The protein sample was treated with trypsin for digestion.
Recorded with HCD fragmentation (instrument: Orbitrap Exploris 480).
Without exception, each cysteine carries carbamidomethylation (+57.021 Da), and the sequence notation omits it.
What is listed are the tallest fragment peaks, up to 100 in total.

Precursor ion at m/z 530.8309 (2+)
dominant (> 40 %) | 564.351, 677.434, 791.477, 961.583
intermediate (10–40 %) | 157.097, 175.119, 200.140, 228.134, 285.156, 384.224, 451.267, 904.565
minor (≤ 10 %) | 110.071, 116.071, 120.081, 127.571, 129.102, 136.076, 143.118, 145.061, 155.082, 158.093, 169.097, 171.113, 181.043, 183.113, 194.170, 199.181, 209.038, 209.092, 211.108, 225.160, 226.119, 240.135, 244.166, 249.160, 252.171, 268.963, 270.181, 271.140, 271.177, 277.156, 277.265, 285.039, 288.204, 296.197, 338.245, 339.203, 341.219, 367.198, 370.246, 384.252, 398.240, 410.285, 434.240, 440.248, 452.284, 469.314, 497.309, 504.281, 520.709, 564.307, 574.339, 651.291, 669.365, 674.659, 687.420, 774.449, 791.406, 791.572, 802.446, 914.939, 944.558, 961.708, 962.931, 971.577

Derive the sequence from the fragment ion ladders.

The uncharged mass of the precursor at m/z 530.8309 (2+) is 1059.647 Da.

y ladder, starting at 19.018 for water plus a proton, read from the C-terminus:
y1 175.119: +156.101 = R
y2 288.204: +113.085 = L/I
y3 451.267: +163.063 = Y
y4 564.351: +113.084 = L/I
y5 677.434: +113.083 = L/I
y6 791.477: +114.043 = N
y7 904.565: +113.088 = L/I
y8 961.583: +57.018 = G
Final y -> MH+: 99.07 = V

The b ladder begins at 1.007 (a proton) and is read from the N-terminus:
b(n) 157.097: +156.090 = possibly R, or G + V
b(n) 270.181: +113.084 = L/I
b(n) 384.224: +114.043 = N
b(n) 497.309: +113.085 = L/I

Record: peptide VGLNIIYIR, matched; mass 1059.644 Da, calculated. Caveat: nothing in these steps tells L from I.

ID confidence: 0.99
Fragment assignments: y4 at 564.351; y6 at 791.477; y8 at 961.583; y5 at 677.434; y3 at 451.267; internal-LN at 228.134; y1 at 175.119; b2 at 157.097; internal-LN-CO at 200.140; y7 at 904.565; internal-GLN at 285.156; b4 at 384.224; internal-GL-CO at 143.118; b3 at 270.181; a2 at 129.102; y8-NH3 at 944.558; y2 at 288.204; b4-NH3 at 367.198; internal-GLNI at 398.240; b5 at 497.309; y6-NH3 at 774.449; y3-NH3 at 434.240; internal-GL at 171.113; internal-IY at 277.156; y2-NH3 at 271.177; internal-LNI at 341.219; y1-NH3 at 158.093; imm. Y at 136.076; internal-IY-CO at 249.160; internal-NIIY at 504.281; a5 at 469.314; b3-H2O at 252.171